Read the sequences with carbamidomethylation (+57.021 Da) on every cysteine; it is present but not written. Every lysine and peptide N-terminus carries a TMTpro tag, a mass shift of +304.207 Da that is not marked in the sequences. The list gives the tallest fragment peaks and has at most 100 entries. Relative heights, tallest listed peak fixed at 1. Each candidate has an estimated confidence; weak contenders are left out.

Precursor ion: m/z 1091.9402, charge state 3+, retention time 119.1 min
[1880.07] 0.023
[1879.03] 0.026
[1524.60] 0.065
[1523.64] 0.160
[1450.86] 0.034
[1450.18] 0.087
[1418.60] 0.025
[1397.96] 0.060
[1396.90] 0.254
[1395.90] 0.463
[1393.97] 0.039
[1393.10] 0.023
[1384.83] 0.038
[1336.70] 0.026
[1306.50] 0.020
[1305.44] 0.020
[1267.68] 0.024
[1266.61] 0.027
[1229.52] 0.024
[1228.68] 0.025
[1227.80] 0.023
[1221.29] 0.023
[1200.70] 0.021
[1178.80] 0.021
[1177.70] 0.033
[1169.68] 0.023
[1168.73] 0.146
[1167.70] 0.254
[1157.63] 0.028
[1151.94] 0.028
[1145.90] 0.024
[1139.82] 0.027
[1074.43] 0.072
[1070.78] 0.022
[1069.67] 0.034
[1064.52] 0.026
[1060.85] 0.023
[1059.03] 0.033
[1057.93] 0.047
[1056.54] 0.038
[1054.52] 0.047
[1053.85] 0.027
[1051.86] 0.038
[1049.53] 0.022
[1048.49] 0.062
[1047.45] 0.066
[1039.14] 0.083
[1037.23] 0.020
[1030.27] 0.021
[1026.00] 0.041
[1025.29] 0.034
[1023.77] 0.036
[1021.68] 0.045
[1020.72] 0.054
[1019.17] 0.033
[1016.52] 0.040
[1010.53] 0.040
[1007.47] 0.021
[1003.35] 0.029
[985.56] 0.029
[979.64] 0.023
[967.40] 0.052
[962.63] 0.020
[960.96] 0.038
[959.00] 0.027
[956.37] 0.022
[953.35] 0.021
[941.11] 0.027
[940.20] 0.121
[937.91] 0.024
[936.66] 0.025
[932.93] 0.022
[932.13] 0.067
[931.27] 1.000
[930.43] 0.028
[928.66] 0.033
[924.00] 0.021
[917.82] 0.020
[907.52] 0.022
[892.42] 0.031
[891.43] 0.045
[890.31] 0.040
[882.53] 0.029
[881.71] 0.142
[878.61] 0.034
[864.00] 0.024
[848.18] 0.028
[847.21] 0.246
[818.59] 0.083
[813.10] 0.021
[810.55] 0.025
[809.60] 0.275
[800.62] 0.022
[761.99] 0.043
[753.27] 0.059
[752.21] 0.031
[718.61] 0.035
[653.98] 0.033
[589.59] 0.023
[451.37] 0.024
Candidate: FVDVLGLEEESLGSVPAPACALLLLFPL (prob. 60%) or another sequence or form (prob. 40%)
Precursor neutral mass: 3272.799 Da
Fragment matches:
809.60,b12-18^2
818.59,b12^2
847.21,b13^2
878.61,b5
881.71,b14-18^2 or y8-18
931.27,b15-18^2
940.20,b15^2
1177.70,b8
1178.80,b8+i
1227.80,y11
1395.90,y13
1396.90,y13+i
1450.18,b25^2
1523.64,b26^2
1879.03,b15
1880.07,b15+i

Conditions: Sample source (organism): Homo sapiens. Sample details: material: retina (macular punch inferior to fovea); mixed in multiplex: post-mortem interval 12 h and 18 h, 7 donors; fraction: high pH fraction 50% acetonitrile. Cleavage enzyme: trypsin. The peptide ions were fragmented by CID; the mass spectrometer was Orbitrap Eclipse. Fragments were measured at unit resolution, so match them within 0.5 m/z.